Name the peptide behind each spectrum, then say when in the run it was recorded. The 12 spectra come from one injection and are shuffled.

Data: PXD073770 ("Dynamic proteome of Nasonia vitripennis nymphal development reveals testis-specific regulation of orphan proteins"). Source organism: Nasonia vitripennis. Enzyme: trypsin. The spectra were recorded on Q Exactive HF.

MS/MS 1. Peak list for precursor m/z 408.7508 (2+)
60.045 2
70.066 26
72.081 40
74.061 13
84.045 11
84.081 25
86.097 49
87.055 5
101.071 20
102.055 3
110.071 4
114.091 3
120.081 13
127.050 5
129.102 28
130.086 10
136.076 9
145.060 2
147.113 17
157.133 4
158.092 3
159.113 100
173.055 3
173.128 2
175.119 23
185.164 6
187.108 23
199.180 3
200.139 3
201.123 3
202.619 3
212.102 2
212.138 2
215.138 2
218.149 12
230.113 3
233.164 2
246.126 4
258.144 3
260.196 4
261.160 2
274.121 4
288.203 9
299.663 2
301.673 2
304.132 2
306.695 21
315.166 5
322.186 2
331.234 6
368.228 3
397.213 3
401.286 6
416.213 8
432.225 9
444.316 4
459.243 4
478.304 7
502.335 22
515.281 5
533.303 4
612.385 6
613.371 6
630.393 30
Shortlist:
#1 SVQTLLR, probability 0.98
Peak annotations:
  60.045 a1+
  72.081 V immonium
  74.061 T immonium
  84.045 Q-NH3 immonium
  86.097 L/I immonium
  101.071 Q immonium
  158.092 y1-NH3+
  159.113 a2+
  175.119 y1+
  187.108 b2+
  212.102 QT-H2O internal
  215.138 TL internal
  230.113 QT internal
  288.203 y2+
  306.695 y5-H2O++
  315.166 b3+
  401.286 y3+
  416.213 b4+
  502.335 y4+
  612.385 y5-H2O+
  613.371 y5-NH3+
  630.393 y5+
RT: 37.1 min

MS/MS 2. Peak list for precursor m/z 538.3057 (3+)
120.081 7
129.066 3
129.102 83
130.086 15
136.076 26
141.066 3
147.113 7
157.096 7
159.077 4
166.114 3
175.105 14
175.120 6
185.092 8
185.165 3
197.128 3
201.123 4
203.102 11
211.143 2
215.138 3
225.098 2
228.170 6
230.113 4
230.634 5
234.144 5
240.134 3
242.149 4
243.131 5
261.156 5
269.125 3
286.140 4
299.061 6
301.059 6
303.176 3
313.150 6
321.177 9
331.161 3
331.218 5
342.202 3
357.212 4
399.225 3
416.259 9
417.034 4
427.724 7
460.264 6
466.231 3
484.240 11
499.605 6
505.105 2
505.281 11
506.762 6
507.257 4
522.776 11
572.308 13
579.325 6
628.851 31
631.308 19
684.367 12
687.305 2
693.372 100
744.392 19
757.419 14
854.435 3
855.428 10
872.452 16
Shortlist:
#1 VKELVLQVEDERR, probability 0.99
Peak annotations:
  166.114 y2++
  175.120 y1+
  211.143 b2-NH3+
  228.170 b2+
  230.634 y3++
  331.218 y2+
  342.202 ELV internal
  357.212 b3+
  460.264 y3+
  466.231 y7++
  505.281 y12+++
  522.776 y8++
  572.308 y9++
  628.851 y10++
  684.367 y11-H2O++
  687.305 y5-NH3+
  693.372 y11++
  757.419 y12++
Another precursor seems to contribute: TTQIFYSSK, charge 2, m/z 537.78; its peaks: y1+ 147.113, b2+ 203.102, y2+ 234.144, y3+ 321.177, b3+ 331.161, y4+ 484.240, y5+ 631.308, y6+ 744.392, y7+ 872.452
RT: 35.8 min

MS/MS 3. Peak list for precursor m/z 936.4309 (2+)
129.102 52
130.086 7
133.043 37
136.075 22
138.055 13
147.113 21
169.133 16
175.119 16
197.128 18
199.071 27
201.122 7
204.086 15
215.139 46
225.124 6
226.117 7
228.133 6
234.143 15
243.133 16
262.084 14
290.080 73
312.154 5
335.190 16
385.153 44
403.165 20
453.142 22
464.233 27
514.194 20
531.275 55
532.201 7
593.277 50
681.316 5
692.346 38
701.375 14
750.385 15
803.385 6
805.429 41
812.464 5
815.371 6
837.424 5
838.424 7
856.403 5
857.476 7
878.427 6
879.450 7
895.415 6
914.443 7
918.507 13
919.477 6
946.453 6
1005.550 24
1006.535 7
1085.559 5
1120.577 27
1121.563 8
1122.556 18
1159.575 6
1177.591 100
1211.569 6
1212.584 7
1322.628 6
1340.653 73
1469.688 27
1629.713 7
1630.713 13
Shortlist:
#1 EIC[Carbamidomethyl]EYGDSLLVEETSK, probability 0.99
Peak annotations:
  129.102 y1-H2O+
  130.086 y1-NH3+
  133.043 C(cam) immonium
  136.075 Y immonium
  147.113 y1+
  201.122 SL internal
  215.139 a2+
  225.124 b2-H2O+
  234.143 y2+
  243.133 b2+
  262.084 C[Carbamidomethyl]E-CO internal
  290.080 C[Carbamidomethyl]E internal
  335.190 y3+
  385.153 b3-H2O+
  403.165 b3+
  453.142 C[Carbamidomethyl]EY internal
  464.233 y4+
  514.194 b4-H2O+
  532.201 b4+
  593.277 y5+
  692.346 y6+
  805.429 y7+
  815.371 y14++
  918.507 y8+
  1005.550 y9+
  1120.577 y10+
  1159.575 y11-H2O+
  1177.591 y11+
  1322.628 y12-H2O+
  1340.653 y12+
  1469.688 y13+
  1629.713 y14+
  1630.713 y14+ M+1
RT: 67.5 min

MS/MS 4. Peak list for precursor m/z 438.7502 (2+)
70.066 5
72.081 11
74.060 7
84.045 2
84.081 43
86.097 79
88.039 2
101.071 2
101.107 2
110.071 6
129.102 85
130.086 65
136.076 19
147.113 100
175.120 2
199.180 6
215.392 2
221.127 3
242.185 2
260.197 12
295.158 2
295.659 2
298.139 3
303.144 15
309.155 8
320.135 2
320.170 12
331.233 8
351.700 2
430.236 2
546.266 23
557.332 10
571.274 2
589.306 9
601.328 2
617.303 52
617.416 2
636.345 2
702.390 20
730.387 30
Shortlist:
#1 YRPEALK, probability 0.95
Peak annotations:
  70.066 P immonium
  84.045 E-H2O immonium
  84.081 K-NH3 immonium
  86.097 L/I immonium
  101.107 K immonium
  129.102 y1-H2O+
  130.086 y1-NH3+
  136.076 Y immonium
  147.113 y1+
  242.185 y2-H2O+
  260.197 y2+
  298.139 PEA internal
  303.144 b2-NH3+
  309.155 b5++
  320.170 b2+
  331.233 y3+
  430.236 prec-NH3++
  546.266 b4+
  557.332 y5+
  589.306 a5+
  617.303 b5+
  702.390 a6+
  730.387 b6+
RT: 16.5 min

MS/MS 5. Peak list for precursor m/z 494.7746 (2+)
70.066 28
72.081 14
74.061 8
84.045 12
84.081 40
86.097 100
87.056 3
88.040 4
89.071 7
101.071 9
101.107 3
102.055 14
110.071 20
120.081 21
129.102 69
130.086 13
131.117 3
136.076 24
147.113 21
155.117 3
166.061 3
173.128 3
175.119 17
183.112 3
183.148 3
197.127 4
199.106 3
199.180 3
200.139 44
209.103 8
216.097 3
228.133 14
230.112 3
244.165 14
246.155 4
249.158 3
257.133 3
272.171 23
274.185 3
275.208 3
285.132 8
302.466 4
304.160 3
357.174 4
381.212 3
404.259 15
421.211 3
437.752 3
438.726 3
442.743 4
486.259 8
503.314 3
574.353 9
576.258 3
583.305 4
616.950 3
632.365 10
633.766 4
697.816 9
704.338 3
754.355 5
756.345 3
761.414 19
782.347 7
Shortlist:
#1 NLELDTRK, probability 0.98
Peak annotations:
  74.061 T immonium
  84.045 E-H2O immonium
  84.081 K-NH3 immonium
  86.097 L/I immonium
  87.056 a1+
  88.040 D immonium
  101.107 K immonium
  102.055 E immonium
  129.102 y1-H2O+
  130.086 y1-NH3+
  147.113 y1+
  200.139 a2+
  228.133 b2+
  357.174 b3+
  381.212 y6++
  404.259 y3+
  437.752 y7++
  486.259 prec-NH3++
  632.365 y5+
  761.414 y6+
RT: 20.2 min

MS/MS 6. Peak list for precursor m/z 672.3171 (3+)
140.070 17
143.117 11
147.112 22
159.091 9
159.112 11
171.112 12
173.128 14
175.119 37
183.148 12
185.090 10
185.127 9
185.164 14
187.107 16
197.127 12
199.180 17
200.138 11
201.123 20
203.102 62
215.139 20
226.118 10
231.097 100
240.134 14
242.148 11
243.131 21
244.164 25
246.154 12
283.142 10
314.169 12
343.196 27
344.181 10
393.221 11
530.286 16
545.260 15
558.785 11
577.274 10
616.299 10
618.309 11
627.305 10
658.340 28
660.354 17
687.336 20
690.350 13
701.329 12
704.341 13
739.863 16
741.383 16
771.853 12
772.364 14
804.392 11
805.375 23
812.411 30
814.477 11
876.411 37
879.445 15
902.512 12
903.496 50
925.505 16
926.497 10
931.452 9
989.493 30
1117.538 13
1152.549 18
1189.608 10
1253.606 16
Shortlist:
#1 TEIEAAM[Oxidation]TYLAM[Oxidation]GAHFAR, probability 0.99
Peak annotations:
  175.119 y1+
  203.102 a2+
  231.097 b2+
  246.154 y2+
  314.169 IEA internal
  344.181 b3+
  393.221 y3+
  530.286 y4+
  627.305 y11++
  658.340 y6+
  739.863 y14-CH4SO++
  771.853 y14++
  805.375 y7+
  812.411 y8-CH4SO+
  876.411 y8+
  989.493 y9+
  1152.549 y10+
  1189.608 y11-CH4SO+
  1253.606 y11+
RT: 66.7 min

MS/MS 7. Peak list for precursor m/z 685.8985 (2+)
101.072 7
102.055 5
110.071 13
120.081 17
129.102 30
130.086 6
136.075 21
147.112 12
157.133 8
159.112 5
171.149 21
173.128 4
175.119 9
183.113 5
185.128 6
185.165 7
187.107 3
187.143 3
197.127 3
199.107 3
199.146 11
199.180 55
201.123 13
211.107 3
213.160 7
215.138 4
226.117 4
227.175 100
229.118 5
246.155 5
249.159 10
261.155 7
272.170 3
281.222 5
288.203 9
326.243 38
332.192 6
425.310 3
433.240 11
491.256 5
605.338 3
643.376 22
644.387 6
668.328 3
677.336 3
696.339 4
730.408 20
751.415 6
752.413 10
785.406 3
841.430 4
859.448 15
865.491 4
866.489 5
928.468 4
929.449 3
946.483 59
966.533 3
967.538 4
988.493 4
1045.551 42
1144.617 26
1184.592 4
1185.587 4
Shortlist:
#1 LLVVSESPLTANK, probability 0.99
Peak annotations:
  102.055 E immonium
  129.102 y1-H2O+
  130.086 y1-NH3+
  147.112 y1+
  159.112 VS-CO internal
  185.165 LV-CO internal
  187.107 VS internal
  187.143 LT-CO internal
  197.127 LT-H2O internal
  199.180 a2+
  213.160 LV internal
  215.138 LT internal
  227.175 b2+
  261.155 y2+
  326.243 b3+
  332.192 y3+
  425.310 b4+
  433.240 y4+
  643.376 y6+
  730.408 y7+
  859.448 y8+
  928.468 y9-H2O+
  929.449 y9-NH3+
  946.483 y9+
  1045.551 y10+
  1144.617 y11+
RT: 60.4 min

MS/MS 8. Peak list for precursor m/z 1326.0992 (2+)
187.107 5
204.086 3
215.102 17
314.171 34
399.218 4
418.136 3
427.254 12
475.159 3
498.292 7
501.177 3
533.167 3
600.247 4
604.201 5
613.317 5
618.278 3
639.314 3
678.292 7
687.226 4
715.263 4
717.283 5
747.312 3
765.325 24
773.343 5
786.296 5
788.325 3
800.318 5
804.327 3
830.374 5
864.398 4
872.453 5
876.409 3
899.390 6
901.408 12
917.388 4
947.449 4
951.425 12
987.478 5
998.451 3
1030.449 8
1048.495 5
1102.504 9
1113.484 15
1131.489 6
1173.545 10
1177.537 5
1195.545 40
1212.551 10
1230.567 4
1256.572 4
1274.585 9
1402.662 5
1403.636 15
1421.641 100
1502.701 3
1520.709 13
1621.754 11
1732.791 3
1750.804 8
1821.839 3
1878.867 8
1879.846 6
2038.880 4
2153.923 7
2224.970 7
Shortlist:
#1 DVVIADC[Carbamidomethyl]GAETVPEPFSVSKDDATE, probability 0.99
Peak annotations:
  187.107 a2+
  215.102 b2+
  314.171 b3+
  418.136 C[Carbamidomethyl]GAE internal
  427.254 b4+
  498.292 b5+
  613.317 b6+
  678.292 y6+
  747.312 y7-H2O+
  765.325 y7+
  773.343 b7+
  830.374 b8+
  864.398 y8+
  901.408 b9+
  951.425 y9+
  1030.449 b10+
  1113.484 b11-H2O+
  1131.489 b11+
  1177.537 y11-H2O+
  1195.545 y11+
  1212.551 b12-H2O+
  1230.567 b12+
  1403.636 y13-H2O+
  1421.641 y13+
  1502.701 y14-H2O+
  1520.709 y14+
  1621.754 y15+
  1732.791 y16-H2O+
  1750.804 y16+
  1821.839 y17+
  1878.867 y18+
  2038.880 y19+
  2153.923 y20+
  2224.970 y21+
RT: 79.4 min

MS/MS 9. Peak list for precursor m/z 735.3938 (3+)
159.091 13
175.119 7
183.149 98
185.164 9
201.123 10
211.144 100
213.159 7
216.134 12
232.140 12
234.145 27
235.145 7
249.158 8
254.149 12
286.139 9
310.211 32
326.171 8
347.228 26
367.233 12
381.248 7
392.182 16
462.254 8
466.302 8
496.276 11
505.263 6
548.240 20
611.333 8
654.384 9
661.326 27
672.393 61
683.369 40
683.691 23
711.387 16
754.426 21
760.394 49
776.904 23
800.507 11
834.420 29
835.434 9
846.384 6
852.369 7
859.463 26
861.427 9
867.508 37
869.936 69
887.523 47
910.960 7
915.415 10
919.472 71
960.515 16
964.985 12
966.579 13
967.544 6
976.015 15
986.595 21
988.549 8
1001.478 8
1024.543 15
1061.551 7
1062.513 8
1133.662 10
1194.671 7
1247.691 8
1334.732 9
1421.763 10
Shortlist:
#1 GVPLVADMSSNFVSKPLDISK, probability 0.99
Peak annotations:
  183.149 PL-CO internal
  185.164 LV-CO internal
  201.123 IS internal
  211.144 PL internal
  213.159 LV internal
  216.134 y2-H2O+
  234.145 y2+
  254.149 b3+
  286.139 VAD internal
  310.211 VPL internal
  326.171 PLD internal
  347.228 y3+
  367.233 b4+
  381.248 PLVA internal
  462.254 y4+
  466.302 b5+
  496.276 PLVAD internal
  654.384 y6-H2O+
  672.393 y6+
  711.387 y13++
  776.904 y14++
  834.420 y15++
  861.427 y16-NH3++
  869.936 y16++
  887.523 y8+
  910.960 y17-NH3++
  919.472 y17++
  976.015 y18++
  986.595 y9+
  1024.543 y19++
  1133.662 y10+
  1247.691 y11+
  1334.732 y12+
  1421.763 y13+
Another precursor seems to contribute: ESSNSDIIWNTTVVINSDGR, charge 3, m/z 736.35; its peaks: y1+ 175.119, y2+ 232.140, y5+ 548.240, y6+ 661.326, y7+ 760.394, b8+ 846.384, y8+ 859.463, y9+ 960.515, y10+ 1061.551
RT: 79.0 min

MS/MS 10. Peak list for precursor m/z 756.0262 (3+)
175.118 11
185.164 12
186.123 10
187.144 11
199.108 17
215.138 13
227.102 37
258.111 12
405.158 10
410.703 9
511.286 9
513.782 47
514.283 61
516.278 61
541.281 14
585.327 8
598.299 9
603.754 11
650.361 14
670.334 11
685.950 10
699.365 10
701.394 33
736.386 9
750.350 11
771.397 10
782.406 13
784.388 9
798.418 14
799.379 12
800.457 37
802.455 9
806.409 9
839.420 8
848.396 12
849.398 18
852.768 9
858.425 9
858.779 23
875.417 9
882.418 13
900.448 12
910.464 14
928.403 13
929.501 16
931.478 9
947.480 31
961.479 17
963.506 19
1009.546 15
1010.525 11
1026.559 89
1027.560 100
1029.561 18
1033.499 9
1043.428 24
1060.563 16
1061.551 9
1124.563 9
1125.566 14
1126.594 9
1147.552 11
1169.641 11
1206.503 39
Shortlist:
#1 KGETSPVTFIYDEEEHTQR, probability 0.99
Peak annotations:
  175.118 y1+
  186.123 b2+
  541.281 y4+
  603.754 y9++
  670.334 y5+
  699.365 b7+
  750.350 prec-NH3+++
  782.406 b8-H2O+
  799.379 y6+
  882.418 y14++
  928.403 y7+
  947.480 b9+
  1043.428 y8+
  1060.563 b10+
  1206.503 y9+
RT: 53.9 min

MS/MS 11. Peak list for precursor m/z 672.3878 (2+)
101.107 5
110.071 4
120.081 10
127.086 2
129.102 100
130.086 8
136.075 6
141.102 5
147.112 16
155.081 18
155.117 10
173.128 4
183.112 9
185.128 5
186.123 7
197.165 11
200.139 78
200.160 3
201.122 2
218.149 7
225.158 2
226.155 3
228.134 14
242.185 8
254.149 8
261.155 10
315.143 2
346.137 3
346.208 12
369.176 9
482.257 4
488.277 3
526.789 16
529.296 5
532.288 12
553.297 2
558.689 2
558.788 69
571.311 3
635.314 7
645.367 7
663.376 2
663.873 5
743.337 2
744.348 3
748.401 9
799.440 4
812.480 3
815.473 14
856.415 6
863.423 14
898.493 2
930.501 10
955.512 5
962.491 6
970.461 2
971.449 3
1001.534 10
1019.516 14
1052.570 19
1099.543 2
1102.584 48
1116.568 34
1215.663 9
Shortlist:
#1 KITADGLLWGAAK, probability 0.99
Peak annotations:
  101.107 a1+
  129.102 y1-H2O+
  130.086 y1-NH3+
  147.112 y1+
  200.139 y2-H2O+
  201.122 y2-NH3+
  218.149 y2+
  225.158 b2-NH3+
  242.185 b2+
  315.143 WGA internal
  346.208 y4+
  529.296 b5+
  532.288 y5+
  645.367 y6+
  663.376 prec-H2O++
  663.873 prec-NH3++
  812.480 b8+
  815.473 y8+
  930.501 y9+
  1001.534 y10+
  1102.584 y11+
  1215.663 y12+
Another precursor seems to contribute: NIPGVDLM[Oxidation]NINK, charge 2, m/z 672.35; its peaks: b2+ 228.134, y2+ 261.155, y4+ 488.277, y5+ 635.314, y6+ 748.401, b8+ 856.415, y7+ 863.423, y8+ 962.491, b9+ 970.461, y9+ 1019.516, y10+ 1116.568
RT: 58.0 min

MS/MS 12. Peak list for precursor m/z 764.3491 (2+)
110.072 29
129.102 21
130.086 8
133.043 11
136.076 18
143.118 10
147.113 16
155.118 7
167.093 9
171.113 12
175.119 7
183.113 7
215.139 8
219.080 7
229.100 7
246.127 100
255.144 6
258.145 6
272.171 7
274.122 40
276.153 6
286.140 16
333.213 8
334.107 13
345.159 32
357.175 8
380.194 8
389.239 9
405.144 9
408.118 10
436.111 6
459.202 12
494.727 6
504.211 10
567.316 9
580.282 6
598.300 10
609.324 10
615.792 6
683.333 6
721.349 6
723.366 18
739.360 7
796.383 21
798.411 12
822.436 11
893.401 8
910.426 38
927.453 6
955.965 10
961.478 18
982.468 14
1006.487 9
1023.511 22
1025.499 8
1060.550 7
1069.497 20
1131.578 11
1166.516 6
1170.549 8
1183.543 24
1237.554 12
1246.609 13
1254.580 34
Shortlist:
#1 C[Carbamidomethyl]LANSC[Carbamidomethyl]VNGYLEK, probability 0.99
Peak annotations:
  129.102 y1-H2O+
  130.086 y1-NH3+
  133.043 a1+
  136.076 Y immonium
  147.113 y1+
  246.127 a2+
  258.145 y2-H2O+
  274.122 b2+
  276.153 y2+
  345.159 b3+
  389.239 y3+
  459.202 b4+
  609.324 y5+
  723.366 y6+
  822.436 y7+
  982.468 y8+
  1069.497 y9+
  1166.516 y10-NH3+
  1183.543 y10+
  1237.554 y11-NH3+
  1254.580 y11+
Another precursor seems to contribute: VADAM[Oxidation]INGGDSFSVK, charge 2, m/z 763.86; its peaks: b2+ 171.113, b3+ 286.140, y3+ 333.213, b4+ 357.175, b5+ 504.211, y5+ 567.316, y7+ 739.360, y8+ 796.383, y9+ 910.426, y10+ 1023.511, y11+ 1170.549
RT: 46.8 min